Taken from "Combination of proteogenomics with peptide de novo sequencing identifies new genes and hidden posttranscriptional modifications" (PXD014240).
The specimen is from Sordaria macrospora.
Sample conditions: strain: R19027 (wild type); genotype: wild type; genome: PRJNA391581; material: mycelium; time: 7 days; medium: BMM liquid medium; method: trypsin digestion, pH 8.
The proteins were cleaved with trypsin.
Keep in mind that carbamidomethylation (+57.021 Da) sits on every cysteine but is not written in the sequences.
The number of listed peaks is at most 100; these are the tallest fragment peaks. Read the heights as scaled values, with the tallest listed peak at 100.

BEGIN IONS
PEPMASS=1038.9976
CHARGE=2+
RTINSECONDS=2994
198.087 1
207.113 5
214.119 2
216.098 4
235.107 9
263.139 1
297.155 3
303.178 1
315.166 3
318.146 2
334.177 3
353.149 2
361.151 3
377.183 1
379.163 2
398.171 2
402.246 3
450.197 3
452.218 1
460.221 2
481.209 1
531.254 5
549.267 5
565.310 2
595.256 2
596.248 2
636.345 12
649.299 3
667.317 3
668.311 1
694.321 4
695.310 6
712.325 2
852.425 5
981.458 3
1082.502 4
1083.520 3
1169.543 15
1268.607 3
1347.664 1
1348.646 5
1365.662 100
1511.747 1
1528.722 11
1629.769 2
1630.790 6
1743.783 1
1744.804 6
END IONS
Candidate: AYVNTYPVSTETDAYVQR [99%]
Modifications: none | Mass error: +0.3 ppm | Explained intensity: 84% | Cleavages seen: 14 of 17 | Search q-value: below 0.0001
Annotated peaks: internal NT-H2O (198.087) | a2 (207.113) | internal VN (214.119) | internal NT (216.098) | b2 (235.107) | internal YV (263.139) | internal VNT-H2O (297.155) | y2 (303.178) | internal VNT (315.166) | b3 (334.177) | internal NTY-H2O (361.151) | internal YVN (377.183) | internal NTY (379.163) | y3 (402.246) | b5-H2O (531.254) | b5 (549.267) | y4 (565.310) | y5 (636.345) | b6-H2O (694.321) | b6-NH3 (695.310) | b6 (712.325) | y7 (852.425) | y8 (981.458) | y9 (1082.502) | y10 (1169.543) | y11 (1268.607) | y12-H2O (1347.664) | y12-NH3 (1348.646) | y12 (1365.662) | y13 (1528.722) | y14 (1629.769)